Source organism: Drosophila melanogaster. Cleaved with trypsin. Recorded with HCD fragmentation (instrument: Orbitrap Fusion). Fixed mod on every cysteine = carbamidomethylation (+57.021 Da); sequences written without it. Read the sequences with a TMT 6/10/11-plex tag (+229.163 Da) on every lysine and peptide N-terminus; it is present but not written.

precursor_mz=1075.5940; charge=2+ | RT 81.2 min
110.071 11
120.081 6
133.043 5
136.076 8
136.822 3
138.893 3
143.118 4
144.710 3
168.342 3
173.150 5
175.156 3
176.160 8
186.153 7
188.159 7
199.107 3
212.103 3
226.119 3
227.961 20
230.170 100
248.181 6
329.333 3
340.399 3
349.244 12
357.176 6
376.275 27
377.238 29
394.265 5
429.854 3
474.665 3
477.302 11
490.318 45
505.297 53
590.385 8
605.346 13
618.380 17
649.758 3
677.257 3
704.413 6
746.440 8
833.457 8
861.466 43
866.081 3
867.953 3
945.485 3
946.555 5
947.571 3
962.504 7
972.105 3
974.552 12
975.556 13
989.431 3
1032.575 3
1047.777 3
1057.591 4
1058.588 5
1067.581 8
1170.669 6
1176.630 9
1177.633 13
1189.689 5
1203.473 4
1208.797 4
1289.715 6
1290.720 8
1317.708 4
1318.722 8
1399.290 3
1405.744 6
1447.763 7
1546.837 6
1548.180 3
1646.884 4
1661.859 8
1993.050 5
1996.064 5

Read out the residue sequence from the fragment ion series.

Neutral precursor mass: 2149.173 Da, from m/z 1075.5940 at charge 2+.

The y ions, taken from the C-terminus, build up from water plus a proton (19.018):
y1 376.275: +357.257 = K(+229.16)
y2 490.318: +114.043 = N
y3 605.346: +115.028 = D
y4 704.413: +99.067 = V
y5 833.457: +129.044 = E
y6 962.504: +129.047 = E
y8 1176.630: +214.126 = tentatively L/I + T, order unknown
y9 1289.715: +113.085 = L/I
What is left from the last y ion to MH+: 860.47 = an unresolved gap

The b ladder begins at 1.007 (a proton) and is read from the N-terminus:
b1 377.238: +376.231 = F with the terminal +229.16
b2 505.297: +128.059 = Q
b3 618.380: +113.083 = L/I
b4 746.440: +128.060 = Q
b5 861.466: +115.026 = D
b6 974.552: +113.086 = L/I

These singly charged ions give only part of the sequence: FQLQDL<gap 214.126>EEVDNK. Mass does not tell L from I, so L stands for either.

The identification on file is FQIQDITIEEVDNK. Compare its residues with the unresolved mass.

- TI: calculated 214.132, observed 214.126
The whole peptide comes to 2149.167 Da, against 2149.173 measured.

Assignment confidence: 0.99
Peak assignments: 376.275 = y1, 490.318 = y2, 605.346 = y3, 704.413 = y4, 833.457 = y5, 962.504 = y6, 1176.630 = y8, 1289.715 = y9, 377.238 = b1, 505.297 = b2, 618.380 = b3, 746.440 = b4, 861.466 = b5, 974.552 = b6, 1057.591 = b7-H2O, 1170.669 = b8-H2O, 349.244 = a1, 477.302 = a2, 590.385 = a3, 946.555 = a6, 357.176 = int IQD, 120.081 = imm. F, 230.170 = intact tag, 975.556 = b6 13C, 1058.588 = b7-H2O 13C, 1290.720 = y9 13C